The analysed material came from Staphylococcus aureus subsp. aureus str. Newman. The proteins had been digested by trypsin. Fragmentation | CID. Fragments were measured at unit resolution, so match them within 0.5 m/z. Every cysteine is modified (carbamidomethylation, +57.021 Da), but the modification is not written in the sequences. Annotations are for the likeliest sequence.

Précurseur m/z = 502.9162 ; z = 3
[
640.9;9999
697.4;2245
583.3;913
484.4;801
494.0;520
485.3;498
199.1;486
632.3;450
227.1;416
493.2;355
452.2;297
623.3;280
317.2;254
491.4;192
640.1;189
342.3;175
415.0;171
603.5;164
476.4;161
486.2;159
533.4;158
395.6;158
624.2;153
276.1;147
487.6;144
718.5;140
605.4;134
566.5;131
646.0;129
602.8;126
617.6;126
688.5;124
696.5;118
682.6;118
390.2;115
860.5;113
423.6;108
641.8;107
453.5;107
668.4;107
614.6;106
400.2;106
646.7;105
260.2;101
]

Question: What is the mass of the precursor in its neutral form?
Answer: Neutral mass = 3 × (m/z − 1.00728) = 1505.727 Da.

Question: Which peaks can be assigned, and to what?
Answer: 452.2: y7 2+ | 583.3: y9 2+ | 640.9: y10 2+ | 697.4: y11 2+ | 227.1: b2 | 199.1: a2

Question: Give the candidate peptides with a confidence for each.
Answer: ILDYVNHFDSQR
Reliability: 99%

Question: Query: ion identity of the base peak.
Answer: m/z 640.9 is y10 2+: the last 10 residues (DYVNHFDSQR), charge 2+.

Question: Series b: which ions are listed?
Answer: b2.